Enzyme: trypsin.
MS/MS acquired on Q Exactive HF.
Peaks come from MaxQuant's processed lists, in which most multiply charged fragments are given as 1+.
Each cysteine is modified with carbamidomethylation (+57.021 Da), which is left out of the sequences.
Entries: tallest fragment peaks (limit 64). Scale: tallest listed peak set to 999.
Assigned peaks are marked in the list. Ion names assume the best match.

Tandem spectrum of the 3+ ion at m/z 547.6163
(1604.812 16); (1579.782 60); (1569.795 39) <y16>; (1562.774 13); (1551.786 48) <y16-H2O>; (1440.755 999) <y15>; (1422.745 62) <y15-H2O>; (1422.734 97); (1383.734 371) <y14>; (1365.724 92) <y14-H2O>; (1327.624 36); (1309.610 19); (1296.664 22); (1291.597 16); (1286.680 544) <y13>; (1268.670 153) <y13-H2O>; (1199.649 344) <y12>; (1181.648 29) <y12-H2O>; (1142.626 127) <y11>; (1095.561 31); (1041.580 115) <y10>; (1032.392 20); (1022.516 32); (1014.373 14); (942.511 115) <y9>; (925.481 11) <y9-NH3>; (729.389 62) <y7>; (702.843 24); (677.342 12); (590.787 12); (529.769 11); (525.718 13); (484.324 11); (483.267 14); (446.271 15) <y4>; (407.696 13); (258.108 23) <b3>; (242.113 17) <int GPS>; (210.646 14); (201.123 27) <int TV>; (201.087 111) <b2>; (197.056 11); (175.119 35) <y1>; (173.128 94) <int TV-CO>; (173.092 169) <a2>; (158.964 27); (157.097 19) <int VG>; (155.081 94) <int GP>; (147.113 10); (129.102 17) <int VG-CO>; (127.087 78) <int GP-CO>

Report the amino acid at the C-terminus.
Arginine, R.

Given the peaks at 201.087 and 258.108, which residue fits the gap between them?
With a residue mass of 57.021, glycine (G) matches the gap of 57.021.

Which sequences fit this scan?
AEGPSGTVGRPGEAISR, 99%